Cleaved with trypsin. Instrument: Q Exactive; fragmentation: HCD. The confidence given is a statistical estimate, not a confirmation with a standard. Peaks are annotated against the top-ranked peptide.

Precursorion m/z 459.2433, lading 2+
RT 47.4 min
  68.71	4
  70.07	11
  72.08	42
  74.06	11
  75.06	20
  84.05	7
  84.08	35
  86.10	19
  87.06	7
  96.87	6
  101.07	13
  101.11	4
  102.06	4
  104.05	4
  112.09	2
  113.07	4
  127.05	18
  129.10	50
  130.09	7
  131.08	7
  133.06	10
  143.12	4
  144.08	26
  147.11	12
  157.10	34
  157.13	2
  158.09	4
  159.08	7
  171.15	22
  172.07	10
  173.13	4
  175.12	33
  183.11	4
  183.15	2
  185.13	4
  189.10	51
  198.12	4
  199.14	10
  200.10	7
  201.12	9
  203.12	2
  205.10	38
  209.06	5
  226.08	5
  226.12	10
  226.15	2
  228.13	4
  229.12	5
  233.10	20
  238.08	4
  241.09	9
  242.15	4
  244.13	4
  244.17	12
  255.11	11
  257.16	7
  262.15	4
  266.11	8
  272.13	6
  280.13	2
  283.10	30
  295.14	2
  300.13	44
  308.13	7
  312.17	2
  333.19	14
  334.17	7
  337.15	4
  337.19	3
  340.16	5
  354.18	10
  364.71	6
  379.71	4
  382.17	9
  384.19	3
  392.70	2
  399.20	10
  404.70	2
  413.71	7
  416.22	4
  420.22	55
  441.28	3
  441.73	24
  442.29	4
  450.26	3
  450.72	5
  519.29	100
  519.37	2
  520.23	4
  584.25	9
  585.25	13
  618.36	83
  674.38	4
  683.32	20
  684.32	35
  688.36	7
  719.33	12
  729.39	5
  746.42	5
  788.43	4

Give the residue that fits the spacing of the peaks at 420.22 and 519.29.
That is a gap of 99.07, so it matches valine (V) (residue mass 99.07).

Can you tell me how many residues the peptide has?
The peptide is 8 residues long.

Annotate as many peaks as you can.
mz,ion
175.12,y1+
333.19,y3+
420.22,y4+
519.29,y5+
618.36,y6+
746.42,y7+
172.07,b1+
300.13,b2+
399.20,b3+
158.09,y1-NH3+
729.39,y7-NH3+
364.71,y7-H2O++
283.10,b2-NH3+
382.17,b3-NH3+
144.08,a1+
272.13,a2+
226.12,internal-VSG-H2O
244.13,internal-VSG
72.08,immonium V
74.06,immonium T
84.05,immonium Q-NH3
87.06,immonium N
101.07,immonium Q
112.09,immonium R-NH3

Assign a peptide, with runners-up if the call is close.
{"(cam)-NQVVSGTR": 0.85}

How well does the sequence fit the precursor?
The error is -0.6 ppm relative to the theoretical m/z of 459.2436.

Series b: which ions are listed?
b1, b2 and b3.

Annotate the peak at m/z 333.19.
Ion y3+ is the peak at m/z 333.19: the last 3 residues (GTR), charge 1+.

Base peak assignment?
The peak at m/z 519.29 is y5+: the last 5 residues (VSGTR), charge 1+.